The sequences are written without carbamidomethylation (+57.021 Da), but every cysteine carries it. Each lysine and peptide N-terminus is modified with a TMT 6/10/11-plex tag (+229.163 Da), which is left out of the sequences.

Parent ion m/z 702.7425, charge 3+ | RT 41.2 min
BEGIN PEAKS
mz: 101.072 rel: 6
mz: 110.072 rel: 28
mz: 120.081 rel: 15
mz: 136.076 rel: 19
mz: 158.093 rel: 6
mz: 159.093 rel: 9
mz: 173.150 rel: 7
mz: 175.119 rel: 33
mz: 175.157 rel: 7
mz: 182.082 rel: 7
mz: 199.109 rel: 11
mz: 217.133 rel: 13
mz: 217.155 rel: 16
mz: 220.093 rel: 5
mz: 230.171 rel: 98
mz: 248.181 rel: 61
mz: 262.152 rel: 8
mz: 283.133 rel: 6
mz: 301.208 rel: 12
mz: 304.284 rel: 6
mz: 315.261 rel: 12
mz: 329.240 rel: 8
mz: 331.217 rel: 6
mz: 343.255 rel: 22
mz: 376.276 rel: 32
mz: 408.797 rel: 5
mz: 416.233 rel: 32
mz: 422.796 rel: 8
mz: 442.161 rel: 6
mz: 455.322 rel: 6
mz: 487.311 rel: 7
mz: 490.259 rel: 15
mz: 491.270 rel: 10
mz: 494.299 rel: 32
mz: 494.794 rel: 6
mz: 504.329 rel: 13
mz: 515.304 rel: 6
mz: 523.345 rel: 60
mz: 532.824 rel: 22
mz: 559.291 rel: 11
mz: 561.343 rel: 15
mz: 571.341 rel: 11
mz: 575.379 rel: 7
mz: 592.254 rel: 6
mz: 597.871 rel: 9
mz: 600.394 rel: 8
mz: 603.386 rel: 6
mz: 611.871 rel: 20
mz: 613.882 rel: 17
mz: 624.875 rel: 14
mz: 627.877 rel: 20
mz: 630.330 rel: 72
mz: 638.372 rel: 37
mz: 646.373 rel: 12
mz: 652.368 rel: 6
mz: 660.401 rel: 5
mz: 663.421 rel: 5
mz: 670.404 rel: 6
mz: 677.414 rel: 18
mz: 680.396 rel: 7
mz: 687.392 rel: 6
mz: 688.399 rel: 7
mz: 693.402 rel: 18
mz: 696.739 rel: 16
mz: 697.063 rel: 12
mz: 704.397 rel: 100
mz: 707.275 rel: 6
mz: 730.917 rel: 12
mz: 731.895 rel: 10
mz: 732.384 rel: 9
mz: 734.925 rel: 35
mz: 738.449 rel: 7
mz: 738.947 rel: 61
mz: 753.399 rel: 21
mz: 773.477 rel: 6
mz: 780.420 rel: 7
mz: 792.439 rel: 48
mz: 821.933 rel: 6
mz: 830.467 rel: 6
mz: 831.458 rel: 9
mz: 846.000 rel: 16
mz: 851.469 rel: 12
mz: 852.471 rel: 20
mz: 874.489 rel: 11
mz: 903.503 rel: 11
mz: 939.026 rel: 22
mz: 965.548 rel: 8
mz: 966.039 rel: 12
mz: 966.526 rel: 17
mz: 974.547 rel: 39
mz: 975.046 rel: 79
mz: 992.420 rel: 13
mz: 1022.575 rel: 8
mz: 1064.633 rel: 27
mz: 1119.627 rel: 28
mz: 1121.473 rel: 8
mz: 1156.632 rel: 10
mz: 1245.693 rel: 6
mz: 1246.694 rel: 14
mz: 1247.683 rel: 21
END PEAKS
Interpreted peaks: y1 376.276, y2 523.345, y3 638.372, y4 753.399, y5 852.471, y6 965.548, y7 1022.575, y8 1119.627, y9++ 738.947, y11++ 846.000, y12++ 903.503, b1 301.208, b2 416.233, b3 515.304, b4 630.330, b5++ 494.299, b7++ 571.341, b8++ 627.877, b9++ 677.414, b10++ 734.925, b11++ 792.439, a3 487.311, precursor-H2O+++ 696.739, precursor-NH3+++ 697.063, internal N(deam)VDK 687.392, imm. F 120.081, tag ion 230.171
Suggested sequence: AN(deam)VDKPGLVDDFK
Conf.: 99%
Modifications: deamidation on N2
Monoisotopic mass: 2105.1977 Da
Precursor error: +3.8 ppm
Measured neutral mass: 2105.206 Da
Order not shown by the fragments: none

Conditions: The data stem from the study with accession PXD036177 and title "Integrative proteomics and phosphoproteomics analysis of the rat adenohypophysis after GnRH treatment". The sample analysed here came from Rattus norvegicus. Sample conditions: material: adenohypophysis; multiplexed conditions: negative control and GnRH (gonadorelin) treated. The digest was prepared with trypsin. Data were collected with HCD fragmentation on Q Exactive HF.